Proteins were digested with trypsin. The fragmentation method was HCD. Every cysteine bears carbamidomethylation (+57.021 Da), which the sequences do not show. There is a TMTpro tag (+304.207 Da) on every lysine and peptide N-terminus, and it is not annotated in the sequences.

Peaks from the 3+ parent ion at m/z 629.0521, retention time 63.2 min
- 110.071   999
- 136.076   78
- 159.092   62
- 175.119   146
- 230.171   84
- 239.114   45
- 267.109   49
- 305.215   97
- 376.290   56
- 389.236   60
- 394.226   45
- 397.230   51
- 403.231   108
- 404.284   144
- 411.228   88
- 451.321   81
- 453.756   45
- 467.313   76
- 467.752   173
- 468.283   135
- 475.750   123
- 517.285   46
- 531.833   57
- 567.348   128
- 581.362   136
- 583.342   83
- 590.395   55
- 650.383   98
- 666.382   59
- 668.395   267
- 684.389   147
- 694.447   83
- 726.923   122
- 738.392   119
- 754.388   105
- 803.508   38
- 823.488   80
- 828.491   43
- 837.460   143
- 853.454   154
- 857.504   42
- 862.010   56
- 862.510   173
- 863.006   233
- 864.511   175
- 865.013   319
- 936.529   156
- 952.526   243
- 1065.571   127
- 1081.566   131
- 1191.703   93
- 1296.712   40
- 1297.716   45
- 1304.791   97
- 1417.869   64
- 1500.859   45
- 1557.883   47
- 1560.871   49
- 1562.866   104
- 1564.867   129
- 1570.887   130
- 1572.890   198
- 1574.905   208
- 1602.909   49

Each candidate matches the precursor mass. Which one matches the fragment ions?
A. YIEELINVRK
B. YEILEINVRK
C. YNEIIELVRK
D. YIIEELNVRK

Answer: D
How many b and y ions match? 7 for A, 7 for B, 3 for C and 11 for D.

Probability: 0.99
Interpreted peaks:
136.076,immonium Y
305.215,cleaved tag
451.321,y1
467.313,y5++
468.283,b1
531.833,y6++
581.362,b2
590.395,y2-NH3
694.447,b3
803.508,y4-NH3
823.488,b4
952.526,b5
1191.703,y7
1304.791,y8
1417.869,y9